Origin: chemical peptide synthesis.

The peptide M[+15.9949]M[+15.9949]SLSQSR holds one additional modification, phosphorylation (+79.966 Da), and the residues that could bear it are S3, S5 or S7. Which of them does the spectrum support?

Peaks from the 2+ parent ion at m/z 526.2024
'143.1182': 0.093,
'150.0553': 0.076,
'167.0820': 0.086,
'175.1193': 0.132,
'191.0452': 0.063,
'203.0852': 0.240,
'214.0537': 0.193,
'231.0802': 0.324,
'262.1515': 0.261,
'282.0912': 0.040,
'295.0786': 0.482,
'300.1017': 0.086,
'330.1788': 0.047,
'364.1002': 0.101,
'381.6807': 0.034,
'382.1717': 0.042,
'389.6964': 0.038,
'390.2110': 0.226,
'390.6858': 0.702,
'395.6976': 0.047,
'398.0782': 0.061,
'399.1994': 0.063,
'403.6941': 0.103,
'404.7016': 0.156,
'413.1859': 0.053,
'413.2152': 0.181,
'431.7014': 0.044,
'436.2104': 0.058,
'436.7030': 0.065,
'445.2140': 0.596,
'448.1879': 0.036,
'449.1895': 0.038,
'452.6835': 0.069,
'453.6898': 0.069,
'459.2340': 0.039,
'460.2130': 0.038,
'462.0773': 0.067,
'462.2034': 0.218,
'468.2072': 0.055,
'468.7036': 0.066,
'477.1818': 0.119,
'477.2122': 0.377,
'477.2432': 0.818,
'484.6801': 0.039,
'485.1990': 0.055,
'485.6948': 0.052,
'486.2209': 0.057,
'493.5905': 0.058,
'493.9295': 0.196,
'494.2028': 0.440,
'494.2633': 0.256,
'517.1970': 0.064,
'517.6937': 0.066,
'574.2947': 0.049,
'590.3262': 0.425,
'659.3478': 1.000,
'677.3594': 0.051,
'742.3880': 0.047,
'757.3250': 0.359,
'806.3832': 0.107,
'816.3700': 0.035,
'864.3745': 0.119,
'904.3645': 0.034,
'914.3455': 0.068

Answer: S3 (M[+15.9949]M[+15.9949]S[+79.9663]LSQSR). A modification at S3 accounts for b3 at 462.0773, y4 at 477.2432 and y5 at 590.3262, whereas one at S5 does not. Compatible with y2 at 262.1515, y4 at 477.2432 and y5 at 590.3262: S3. Not compatible: S7.

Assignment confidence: 0.99
Annotated peaks: {"y1 +R": 175.1193, "y2 +S": 262.1515, "y3 +Q": 390.2110, "y4 +S": 477.2432, "y5 +L": 590.3262, "y6 +S[+79.9663]": 757.3250, "y7 +M[+15.9949]": 904.3645, "y7++": 452.6835, "b2 +M[+15.9949]M[+15.9949]": 295.0786, "b3 +S[+79.9663]": 462.0773, "y4-H2O": 459.2340, "y4-NH3": 460.2130, "y6-H3PO4": 659.3478, "y6-H3PO4++": 330.1788, "y7-H3PO4": 806.3832, "y7-H3PO4++": 403.6941, "b2-CH4SO": 231.0802, "b3-H3PO4": 364.1002, "b3-CH4SO": 398.0782, "b4-H3PO4": 477.1818, "precursor-H3PO4++": 477.2122, "precursor-CH4SO++": 494.2028, "precursor-H2O++": 517.1970, "precursor-NH3++": 517.6937}